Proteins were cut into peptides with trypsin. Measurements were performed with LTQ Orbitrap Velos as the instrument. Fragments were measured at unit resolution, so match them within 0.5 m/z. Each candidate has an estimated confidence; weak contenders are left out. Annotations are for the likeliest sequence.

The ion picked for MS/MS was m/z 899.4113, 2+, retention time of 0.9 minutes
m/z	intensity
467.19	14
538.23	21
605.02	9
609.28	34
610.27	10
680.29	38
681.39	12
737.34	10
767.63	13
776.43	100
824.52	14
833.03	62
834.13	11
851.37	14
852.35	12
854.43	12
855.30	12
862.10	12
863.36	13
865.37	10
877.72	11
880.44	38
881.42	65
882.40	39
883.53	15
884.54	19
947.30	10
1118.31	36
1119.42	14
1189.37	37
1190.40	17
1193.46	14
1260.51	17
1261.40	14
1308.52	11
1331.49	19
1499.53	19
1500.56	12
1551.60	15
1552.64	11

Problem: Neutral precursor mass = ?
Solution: Evaluating 2 × (m/z − 1.00728) gives 1796.808 Da.

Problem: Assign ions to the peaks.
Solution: {"y5": 605.02, "y8": 947.30, "y10": 1118.31, "y11": 1189.37, "y12": 1260.51, "y13": 1331.49, "y15": 1499.53, "b6": 467.19, "b7": 538.23, "b8": 609.28, "b9": 680.29, "b10": 737.34, "b11": 851.37, "b14": 1193.46, "b15": 1308.52, "b17": 1551.60, "b8 isotope": 610.27, "b9 isotope": 681.39, "y10 isotope": 1119.42, "y11 isotope": 1190.40, "y12 isotope": 1261.40, "y15 isotope": 1500.56}

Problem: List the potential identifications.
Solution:
1. VAGAPAAAAGNNDLDNELD 99%

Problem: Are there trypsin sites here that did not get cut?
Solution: No missed cleavages.

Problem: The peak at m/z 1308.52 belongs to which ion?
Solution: m/z 1308.52 is b15: the first 15 residues (VAGAPAAAAGNNDLD), charge 1+.

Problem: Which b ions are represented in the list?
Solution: b6, b7, b8, b9, b10, b11, b14, b15 and b17.